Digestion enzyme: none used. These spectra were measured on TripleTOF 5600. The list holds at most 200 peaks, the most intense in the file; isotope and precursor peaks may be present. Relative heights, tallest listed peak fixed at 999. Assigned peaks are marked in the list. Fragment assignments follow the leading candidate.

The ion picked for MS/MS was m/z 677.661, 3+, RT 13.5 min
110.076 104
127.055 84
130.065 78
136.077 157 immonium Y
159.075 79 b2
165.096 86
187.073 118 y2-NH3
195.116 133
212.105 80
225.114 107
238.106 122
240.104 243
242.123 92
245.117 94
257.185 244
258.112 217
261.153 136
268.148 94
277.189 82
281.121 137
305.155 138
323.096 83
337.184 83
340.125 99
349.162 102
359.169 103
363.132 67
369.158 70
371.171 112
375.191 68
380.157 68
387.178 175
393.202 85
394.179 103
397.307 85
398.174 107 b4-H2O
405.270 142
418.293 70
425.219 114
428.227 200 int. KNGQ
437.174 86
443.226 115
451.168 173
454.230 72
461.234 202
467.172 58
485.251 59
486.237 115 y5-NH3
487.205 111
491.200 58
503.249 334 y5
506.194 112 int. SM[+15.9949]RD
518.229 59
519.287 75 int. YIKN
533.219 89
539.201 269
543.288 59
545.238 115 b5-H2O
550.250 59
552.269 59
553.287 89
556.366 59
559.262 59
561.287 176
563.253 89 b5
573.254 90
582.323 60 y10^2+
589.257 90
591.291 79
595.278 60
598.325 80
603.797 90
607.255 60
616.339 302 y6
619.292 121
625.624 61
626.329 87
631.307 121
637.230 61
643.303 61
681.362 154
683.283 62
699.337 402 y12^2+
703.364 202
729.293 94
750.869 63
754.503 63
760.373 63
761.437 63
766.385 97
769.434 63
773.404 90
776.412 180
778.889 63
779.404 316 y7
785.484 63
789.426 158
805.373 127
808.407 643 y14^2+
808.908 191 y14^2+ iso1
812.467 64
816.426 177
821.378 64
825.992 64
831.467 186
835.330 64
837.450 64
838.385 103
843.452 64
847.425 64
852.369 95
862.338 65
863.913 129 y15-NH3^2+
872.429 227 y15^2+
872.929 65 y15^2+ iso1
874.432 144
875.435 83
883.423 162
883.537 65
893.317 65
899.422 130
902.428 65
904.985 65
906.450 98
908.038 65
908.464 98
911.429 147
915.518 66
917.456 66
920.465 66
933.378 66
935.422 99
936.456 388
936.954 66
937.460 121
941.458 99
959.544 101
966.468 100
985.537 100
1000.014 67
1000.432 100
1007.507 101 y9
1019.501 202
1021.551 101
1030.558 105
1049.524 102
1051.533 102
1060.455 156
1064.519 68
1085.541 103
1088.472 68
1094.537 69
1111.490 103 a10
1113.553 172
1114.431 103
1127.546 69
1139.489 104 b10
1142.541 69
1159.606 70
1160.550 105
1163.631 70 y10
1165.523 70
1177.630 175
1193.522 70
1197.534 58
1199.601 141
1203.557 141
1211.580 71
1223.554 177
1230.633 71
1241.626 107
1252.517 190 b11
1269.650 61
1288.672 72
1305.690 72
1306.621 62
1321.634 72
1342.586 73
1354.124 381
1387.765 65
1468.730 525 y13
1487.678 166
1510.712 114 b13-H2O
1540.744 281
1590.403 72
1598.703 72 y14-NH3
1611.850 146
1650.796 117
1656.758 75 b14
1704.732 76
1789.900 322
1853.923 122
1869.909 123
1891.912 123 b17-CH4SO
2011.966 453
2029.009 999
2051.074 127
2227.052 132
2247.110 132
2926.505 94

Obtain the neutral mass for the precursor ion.
A neutral mass of 2029.961 Da follows from (m/z − 1.00728) × 3.

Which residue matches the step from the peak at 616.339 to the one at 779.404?
Delta = 163.065; match: tyrosine (Y) (residue mass 163.063).

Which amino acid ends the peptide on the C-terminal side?
Glycine, symbol G.

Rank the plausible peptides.
#1 GTEQFASM[+15.9949]RDLYIKNGQG (confidence 99%)

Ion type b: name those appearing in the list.
b2, b5, b10, b11 and b14.

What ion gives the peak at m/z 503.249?
The signal at m/z 503.249 is annotated y5: the last 5 residues (KNGQG), charge 1+.